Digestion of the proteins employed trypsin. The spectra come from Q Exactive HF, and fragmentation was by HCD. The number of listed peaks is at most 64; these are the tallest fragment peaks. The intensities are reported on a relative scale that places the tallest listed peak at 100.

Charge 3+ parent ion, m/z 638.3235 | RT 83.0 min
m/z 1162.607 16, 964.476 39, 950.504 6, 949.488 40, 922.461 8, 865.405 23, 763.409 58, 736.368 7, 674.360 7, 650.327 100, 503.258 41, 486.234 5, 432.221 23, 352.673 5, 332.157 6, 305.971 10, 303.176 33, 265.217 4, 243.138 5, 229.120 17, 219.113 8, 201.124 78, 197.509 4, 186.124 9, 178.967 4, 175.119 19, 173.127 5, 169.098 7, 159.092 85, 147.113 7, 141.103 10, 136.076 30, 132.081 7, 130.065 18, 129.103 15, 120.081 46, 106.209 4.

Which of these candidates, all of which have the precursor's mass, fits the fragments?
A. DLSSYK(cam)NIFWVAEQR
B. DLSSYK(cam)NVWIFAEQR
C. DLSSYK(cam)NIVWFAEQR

Result: B, DLSSYK(cam)NVWIFAEQR.

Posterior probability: 0.85
Marked peaks:
y1	175.119
y2	303.176
y3	432.221
y4	503.258
y5	650.327
y6	763.409
y7	949.488
y9	1162.607
y10 2+	674.360
b2	229.120
b7	865.405
b8	964.476
y4-NH3	486.234
a2	201.124
internal FA	219.113
Imm-F	120.081
Imm-Y	136.076
Imm-W	159.092